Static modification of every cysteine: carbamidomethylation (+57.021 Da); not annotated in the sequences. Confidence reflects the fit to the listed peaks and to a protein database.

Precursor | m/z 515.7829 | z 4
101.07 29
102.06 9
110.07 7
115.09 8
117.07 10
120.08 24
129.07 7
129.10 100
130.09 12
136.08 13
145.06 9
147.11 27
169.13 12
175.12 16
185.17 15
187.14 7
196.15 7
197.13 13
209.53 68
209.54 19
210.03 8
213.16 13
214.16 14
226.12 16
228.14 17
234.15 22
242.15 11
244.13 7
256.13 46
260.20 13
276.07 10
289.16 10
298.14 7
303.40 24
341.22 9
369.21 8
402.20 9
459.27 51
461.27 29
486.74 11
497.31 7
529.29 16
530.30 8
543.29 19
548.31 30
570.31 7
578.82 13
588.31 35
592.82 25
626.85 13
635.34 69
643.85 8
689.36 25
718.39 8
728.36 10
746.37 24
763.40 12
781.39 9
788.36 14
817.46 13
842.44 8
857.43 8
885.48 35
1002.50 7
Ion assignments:
101.07: Q immonium
102.06: E immonium
129.10: y1-18
130.09: y1-17
147.11: y1
226.12: b2-18
228.14: internal GGL
234.15: y2
244.13: b2
341.22: internal QIV
402.20: b4
461.27: y5
486.74: b9^2
543.29: b10^2
548.31: y6
592.82: b11^2
635.34: y7
746.37: y8-17
763.40: y8
Likeliest peptide: DKGTGKEQQIVIQSSGGLSK
How sure: 99%
Error: +5.6 ppm; Protein's organism: Drosophila melanogaster; Precursor neutral mass: 2059.102 Da

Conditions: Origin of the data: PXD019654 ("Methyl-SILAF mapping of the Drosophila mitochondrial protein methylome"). organism=Drosophila melanogaster. The digesting enzyme was trypsin. Fragmentation by HCD.